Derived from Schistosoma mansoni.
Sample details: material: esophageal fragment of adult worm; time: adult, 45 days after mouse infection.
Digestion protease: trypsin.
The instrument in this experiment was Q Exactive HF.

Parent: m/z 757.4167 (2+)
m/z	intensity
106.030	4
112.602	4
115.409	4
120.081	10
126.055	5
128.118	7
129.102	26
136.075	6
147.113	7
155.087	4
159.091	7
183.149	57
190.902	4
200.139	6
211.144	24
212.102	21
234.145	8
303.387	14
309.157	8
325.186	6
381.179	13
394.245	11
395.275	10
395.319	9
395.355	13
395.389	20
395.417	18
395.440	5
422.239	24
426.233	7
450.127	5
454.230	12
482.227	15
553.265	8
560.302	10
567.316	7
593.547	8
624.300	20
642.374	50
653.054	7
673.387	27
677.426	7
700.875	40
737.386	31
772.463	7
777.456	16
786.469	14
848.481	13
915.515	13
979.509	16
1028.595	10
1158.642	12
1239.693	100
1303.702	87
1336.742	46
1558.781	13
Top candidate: LPPNIEIIAATM(ox)SK, probability 0.99
Modifications: oxidation on M12 | Elemental formula: C67H116N16O21S | Theoretical neutral mass: 1512.8222 Da | Intensity explained: 59% | Source protein: Tegument antigen (A12, P14202) | Location: 96-109 | Taxon: Schistosoma mansoni | Order not shown by the fragments: P3-N4, E6-I7
Annotation: 129.102 [y1-H2O+], 147.113 [y1+], 183.149 [a2+], 211.144 [b2+], 234.145 [y2+], 309.157 [PPN internal], 325.186 [PNI internal], 381.179 [y3+], 394.245 [a4+], 422.239 [b4+], 454.230 [PNIE internal], 482.227 [y4+], 553.265 [y5+], 560.302 [y6-CH4SO+], 567.316 [PNIEI internal], 624.300 [y6+], 673.387 [y7-CH4SO+], 700.875 [y13++], 737.386 [y7+], 777.456 [b7+], 786.469 [y8-CH4SO+], 915.515 [y9-CH4SO+], 979.509 [y9+], 1028.595 [y10-CH4SO+], 1239.693 [y12-CH4SO+], 1336.742 [y13-CH4SO+]